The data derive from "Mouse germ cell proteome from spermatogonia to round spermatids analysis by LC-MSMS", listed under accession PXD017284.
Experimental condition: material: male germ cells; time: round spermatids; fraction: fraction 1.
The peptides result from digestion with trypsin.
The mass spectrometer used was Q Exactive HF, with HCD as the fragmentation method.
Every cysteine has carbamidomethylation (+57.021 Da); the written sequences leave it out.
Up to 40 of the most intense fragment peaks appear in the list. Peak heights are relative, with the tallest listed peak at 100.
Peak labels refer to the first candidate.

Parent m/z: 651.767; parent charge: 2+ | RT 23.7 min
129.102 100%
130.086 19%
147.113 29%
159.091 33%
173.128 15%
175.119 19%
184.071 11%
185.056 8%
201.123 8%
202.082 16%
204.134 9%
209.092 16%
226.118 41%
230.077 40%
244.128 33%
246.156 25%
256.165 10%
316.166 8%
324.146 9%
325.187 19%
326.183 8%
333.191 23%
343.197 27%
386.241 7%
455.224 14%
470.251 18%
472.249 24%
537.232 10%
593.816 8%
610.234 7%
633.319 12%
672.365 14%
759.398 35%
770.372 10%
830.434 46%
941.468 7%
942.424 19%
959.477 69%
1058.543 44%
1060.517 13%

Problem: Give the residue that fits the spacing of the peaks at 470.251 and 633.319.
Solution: The difference is 163.068, which corresponds to tyrosine (Y), residue mass 163.063.

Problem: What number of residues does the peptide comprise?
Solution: Its length is 10 residues.

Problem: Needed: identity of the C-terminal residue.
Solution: K = lysine.

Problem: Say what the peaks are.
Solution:
147.11: y1
333.19: y2
470.25: y3
633.32: y4
770.37: y5
942.42: y7
537.23: y8^2
230.08: b2
129.10: y1-18
130.09: y1-17
316.17: y2-17
202.08: a2
159.09: imm(W)

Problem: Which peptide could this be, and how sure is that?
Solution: NDMGDHYHWK (99%)

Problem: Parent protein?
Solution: EF-hand domain-containing protein 1 (Efhc1, Q9D9T8), residues 157 to 166.

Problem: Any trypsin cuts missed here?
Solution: Missed sites: 0.